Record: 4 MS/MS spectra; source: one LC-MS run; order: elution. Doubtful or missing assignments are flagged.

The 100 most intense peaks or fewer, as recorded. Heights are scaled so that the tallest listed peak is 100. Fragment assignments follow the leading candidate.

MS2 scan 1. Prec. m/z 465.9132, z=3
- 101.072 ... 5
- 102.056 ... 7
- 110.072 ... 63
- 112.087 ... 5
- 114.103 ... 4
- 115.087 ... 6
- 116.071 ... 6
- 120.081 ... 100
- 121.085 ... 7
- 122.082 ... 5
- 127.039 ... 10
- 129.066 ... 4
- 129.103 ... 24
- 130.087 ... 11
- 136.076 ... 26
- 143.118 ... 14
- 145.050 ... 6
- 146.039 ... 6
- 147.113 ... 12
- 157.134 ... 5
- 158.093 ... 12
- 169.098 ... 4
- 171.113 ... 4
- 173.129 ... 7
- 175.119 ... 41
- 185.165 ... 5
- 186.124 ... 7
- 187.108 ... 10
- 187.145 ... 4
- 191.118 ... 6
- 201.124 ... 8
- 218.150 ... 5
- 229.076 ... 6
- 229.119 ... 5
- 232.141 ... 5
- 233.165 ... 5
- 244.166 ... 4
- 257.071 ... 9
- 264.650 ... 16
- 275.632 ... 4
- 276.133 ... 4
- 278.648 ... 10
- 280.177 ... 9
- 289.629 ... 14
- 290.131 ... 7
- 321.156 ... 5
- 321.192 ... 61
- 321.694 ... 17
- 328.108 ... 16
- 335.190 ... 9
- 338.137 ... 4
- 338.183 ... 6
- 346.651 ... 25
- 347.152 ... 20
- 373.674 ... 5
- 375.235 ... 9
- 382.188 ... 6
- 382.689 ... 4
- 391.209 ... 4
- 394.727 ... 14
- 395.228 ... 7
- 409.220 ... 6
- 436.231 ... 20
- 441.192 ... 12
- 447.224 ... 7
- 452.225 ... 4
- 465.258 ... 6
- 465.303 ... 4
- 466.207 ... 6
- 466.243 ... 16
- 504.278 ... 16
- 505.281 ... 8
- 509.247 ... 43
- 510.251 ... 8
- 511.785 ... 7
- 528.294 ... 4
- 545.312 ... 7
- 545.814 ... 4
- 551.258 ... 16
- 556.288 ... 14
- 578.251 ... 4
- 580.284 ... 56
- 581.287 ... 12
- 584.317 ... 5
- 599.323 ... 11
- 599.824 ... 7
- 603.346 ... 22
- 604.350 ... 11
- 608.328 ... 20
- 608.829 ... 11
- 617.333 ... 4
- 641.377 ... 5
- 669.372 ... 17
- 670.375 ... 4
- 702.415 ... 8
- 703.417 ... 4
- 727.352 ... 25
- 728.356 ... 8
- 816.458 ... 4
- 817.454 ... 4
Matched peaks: [(175.119, "y1"), (338.183, "y2"), (452.225, "y3"), (509.247, "y4"), (580.284, "y5"), (727.352, "y6"), (280.177, "b2"), (409.220, "b3"), (556.288, "b4"), (278.648, "b4 2+"), (669.372, "b5"), (335.190, "b5 2+"), (158.093, "y1-NH3"), (321.156, "y2-NH3"), (391.209, "b3-H2O"), (528.294, "a4"), (641.377, "a5"), (101.072, "internal AG-CO"), (129.066, "internal AG"), (276.133, "internal FAG"), (102.056, "imm(E)"), (110.072, "imm(H)"), (112.087, "imm(R-NH3)"), (120.081, "imm(F)"), (136.076, "imm(Y)"), (121.085, "imm(F) isotope"), (510.251, "y4 isotope"), (581.287, "y5 isotope"), (670.375, "b5 isotope"), (728.356, "y6 isotope")]
ID: HK(me)EFLFAGNYR
Probability: 0.90
Modifications: methylation on K2
Theoretical neutral mass: 1394.7095 Da

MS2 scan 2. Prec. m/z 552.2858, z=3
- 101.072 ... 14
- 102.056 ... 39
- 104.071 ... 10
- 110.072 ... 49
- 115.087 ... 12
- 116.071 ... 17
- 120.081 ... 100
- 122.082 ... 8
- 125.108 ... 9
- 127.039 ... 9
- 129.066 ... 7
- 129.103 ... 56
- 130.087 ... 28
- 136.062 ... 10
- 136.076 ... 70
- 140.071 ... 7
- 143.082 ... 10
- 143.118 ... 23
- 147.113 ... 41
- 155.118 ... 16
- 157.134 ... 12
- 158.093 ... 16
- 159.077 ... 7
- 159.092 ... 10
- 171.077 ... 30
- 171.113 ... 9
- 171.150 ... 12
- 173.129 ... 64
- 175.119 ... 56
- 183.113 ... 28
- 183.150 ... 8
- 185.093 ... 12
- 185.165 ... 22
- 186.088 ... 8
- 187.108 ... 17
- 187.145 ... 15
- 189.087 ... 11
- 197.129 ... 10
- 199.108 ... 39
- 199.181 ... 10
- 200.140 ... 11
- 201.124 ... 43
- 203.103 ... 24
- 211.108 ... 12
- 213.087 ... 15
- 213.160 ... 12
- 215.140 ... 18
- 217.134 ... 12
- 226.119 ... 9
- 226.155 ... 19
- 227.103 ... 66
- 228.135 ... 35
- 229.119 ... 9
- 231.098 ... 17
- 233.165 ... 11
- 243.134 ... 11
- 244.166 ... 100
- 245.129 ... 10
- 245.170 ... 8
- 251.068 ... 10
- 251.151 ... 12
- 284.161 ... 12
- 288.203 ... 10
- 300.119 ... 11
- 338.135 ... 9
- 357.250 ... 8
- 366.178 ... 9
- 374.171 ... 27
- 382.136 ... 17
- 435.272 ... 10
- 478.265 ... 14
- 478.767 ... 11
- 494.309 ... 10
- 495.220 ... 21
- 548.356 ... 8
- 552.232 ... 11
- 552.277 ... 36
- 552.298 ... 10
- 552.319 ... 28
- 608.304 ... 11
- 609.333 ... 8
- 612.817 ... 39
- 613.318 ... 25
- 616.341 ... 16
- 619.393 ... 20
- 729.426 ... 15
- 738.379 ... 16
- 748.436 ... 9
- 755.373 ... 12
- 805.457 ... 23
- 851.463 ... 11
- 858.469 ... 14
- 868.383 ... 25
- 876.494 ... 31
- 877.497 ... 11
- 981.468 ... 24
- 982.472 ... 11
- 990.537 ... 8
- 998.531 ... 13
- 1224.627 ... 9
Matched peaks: [(147.113, "y1"), (244.166, "y2"), (357.250, "y3"), (494.309, "y4"), (609.333, "y5"), (738.379, "y6"), (851.463, "y7"), (998.531, "y8"), (1224.627, "y10"), (612.817, "y10 2+"), (201.124, "b2"), (129.103, "y1-H2O"), (130.087, "y1-NH3"), (226.155, "y2-H2O"), (183.113, "b2-H2O"), (284.161, "b3-H2O"), (173.129, "a2"), (366.178, "internal N(deam)HI"), (374.171, "internal PEF"), (382.136, "internal EN(deam)H"), (495.220, "internal IEN(deam)H"), (102.056, "imm(E)"), (110.072, "imm(H)"), (120.081, "imm(F)"), (245.170, "y2 isotope"), (613.318, "y10 2+ isotope")]
ID: LSTEPEFIEN(deam)HIPK
Probability: 0.99
Modifications: deamidation on N10
Theoretical neutral mass: 1653.8250 Da

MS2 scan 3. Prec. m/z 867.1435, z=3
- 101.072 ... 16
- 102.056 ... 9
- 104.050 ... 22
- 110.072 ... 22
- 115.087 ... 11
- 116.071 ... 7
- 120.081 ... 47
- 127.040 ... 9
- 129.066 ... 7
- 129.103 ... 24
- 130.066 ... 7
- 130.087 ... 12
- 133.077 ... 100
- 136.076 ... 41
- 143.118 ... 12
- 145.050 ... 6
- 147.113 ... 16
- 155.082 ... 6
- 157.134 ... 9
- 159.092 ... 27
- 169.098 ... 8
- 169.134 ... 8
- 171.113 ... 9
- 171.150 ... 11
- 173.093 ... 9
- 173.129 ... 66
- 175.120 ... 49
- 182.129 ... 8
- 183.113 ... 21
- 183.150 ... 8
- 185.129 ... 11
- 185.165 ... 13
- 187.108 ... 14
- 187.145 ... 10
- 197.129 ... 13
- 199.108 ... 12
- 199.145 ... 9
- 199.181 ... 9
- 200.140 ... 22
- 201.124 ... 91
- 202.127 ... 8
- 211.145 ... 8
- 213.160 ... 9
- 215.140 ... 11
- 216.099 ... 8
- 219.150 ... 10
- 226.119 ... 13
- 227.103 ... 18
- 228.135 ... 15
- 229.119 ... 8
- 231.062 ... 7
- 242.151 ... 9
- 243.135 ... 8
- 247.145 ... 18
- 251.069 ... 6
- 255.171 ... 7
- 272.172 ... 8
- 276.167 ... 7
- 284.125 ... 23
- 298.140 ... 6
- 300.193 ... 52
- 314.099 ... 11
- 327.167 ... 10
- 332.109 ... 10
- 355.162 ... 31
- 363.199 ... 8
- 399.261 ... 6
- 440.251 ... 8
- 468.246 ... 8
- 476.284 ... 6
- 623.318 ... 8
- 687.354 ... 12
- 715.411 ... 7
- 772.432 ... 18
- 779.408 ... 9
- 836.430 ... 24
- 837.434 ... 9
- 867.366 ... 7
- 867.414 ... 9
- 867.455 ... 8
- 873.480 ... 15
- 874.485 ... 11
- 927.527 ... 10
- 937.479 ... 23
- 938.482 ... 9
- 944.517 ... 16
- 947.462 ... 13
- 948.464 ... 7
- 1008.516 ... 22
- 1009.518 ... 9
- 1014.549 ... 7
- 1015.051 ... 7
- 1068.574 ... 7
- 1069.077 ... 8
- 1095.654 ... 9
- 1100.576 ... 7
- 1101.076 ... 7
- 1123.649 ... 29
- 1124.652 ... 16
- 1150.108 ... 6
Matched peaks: [(175.120, "y1"), (276.167, "y2"), (363.199, "y3"), (476.284, "y4"), (623.318, "y5"), (779.408, "y7"), (836.430, "y8"), (937.479, "y9"), (1008.516, "y10"), (1014.549, "y20 2+"), (1100.576, "y22 2+"), (1150.108, "y23 2+"), (201.124, "b2"), (300.193, "b3"), (399.261, "b4"), (927.527, "b9"), (1123.649, "b11"), (715.411, "y7-CH4SO"), (772.432, "y8-CH4SO"), (944.517, "y10-CH4SO"), (1068.574, "y22-CH4SO 2+"), (183.113, "b2-H2O"), (873.480, "b18-NH3 2+"), (173.129, "a2"), (1095.654, "a11"), (216.099, "internal TGG"), (242.151, "internal GAL"), (284.125, "internal PEG"), (355.162, "internal PEGA"), (468.246, "internal PEGAL"), (102.056, "imm(E)"), (202.127, "b2 isotope"), (837.434, "y8 isotope"), (938.482, "y9 isotope"), (1009.518, "y10 isotope"), (1015.051, "y20 2+ isotope"), (1069.077, "y22-CH4SO 2+ isotope"), (1101.076, "y22 2+ isotope"), (1124.652, "b11 isotope")]
ID: SIVVGDTRVPVPEGALATGGVM(ox)LSTR via the M+1 peak
Probability: 0.99
Modifications: oxidation on M22
Theoretical neutral mass: 2597.3847 Da

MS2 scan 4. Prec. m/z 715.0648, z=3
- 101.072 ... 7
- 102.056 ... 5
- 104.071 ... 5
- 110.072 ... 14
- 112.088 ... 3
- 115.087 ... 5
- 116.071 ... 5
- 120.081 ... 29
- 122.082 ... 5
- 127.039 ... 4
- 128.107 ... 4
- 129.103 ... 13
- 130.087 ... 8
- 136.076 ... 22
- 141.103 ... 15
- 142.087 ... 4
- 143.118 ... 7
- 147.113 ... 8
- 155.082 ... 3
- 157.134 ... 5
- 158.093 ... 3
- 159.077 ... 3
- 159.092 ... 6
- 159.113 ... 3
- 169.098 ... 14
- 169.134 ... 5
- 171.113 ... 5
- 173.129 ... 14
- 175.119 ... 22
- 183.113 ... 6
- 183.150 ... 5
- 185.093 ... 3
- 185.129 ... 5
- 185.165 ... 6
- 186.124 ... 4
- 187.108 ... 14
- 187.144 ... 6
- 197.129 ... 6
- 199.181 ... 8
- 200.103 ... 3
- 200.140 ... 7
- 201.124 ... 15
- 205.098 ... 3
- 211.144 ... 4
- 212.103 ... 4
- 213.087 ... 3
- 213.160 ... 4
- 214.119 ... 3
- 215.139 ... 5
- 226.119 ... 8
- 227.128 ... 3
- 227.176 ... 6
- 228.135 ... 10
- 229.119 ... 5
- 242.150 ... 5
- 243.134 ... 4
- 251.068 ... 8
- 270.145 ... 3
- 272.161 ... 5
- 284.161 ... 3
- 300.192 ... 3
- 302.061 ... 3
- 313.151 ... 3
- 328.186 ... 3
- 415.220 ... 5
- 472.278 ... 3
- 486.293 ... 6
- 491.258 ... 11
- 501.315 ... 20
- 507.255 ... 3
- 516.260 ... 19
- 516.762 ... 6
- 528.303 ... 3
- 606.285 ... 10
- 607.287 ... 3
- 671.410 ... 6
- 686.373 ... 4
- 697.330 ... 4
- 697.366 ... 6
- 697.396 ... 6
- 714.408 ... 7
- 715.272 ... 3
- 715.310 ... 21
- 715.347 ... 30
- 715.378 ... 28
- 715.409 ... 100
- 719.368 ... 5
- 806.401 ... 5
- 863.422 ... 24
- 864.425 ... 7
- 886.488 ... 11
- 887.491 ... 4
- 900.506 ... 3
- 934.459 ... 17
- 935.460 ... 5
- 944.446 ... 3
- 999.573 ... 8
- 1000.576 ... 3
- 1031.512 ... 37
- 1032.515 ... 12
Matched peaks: [(175.119, "y1"), (491.258, "y4"), (606.285, "y5"), (719.368, "y6"), (806.401, "y7"), (863.422, "y8"), (934.459, "y9"), (1031.512, "y10"), (516.260, "y10 2+"), (201.124, "b2"), (472.278, "b5"), (886.488, "b8"), (999.573, "b9"), (158.093, "y1-NH3"), (507.255, "y10-H2O 2+"), (183.113, "b2-H2O"), (284.161, "b3-H2O"), (173.129, "a2"), (226.119, "internal PAG"), (272.161, "internal TGL"), (313.151, "internal PAGS"), (415.220, "internal IK(cm)D"), (528.303, "internal LIK(cm)D"), (112.088, "imm(R-NH3)"), (516.762, "y10 2+ isotope"), (607.287, "y5 isotope"), (864.425, "y8 isotope"), (887.491, "b8 isotope"), (935.460, "y9 isotope"), (1000.576, "b9 isotope"), (1032.515, "y10 isotope")]
ID: VTTGLIK(cm)DILPAGSIDNTTR
Probability: 0.70

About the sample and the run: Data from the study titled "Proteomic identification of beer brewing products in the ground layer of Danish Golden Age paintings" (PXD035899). Conditions of this sample: material: painting ground layer (canvas). The proteins underwent trypsin digestion. Acquisition details: instrument Q Exactive HF, fragmentation HCD.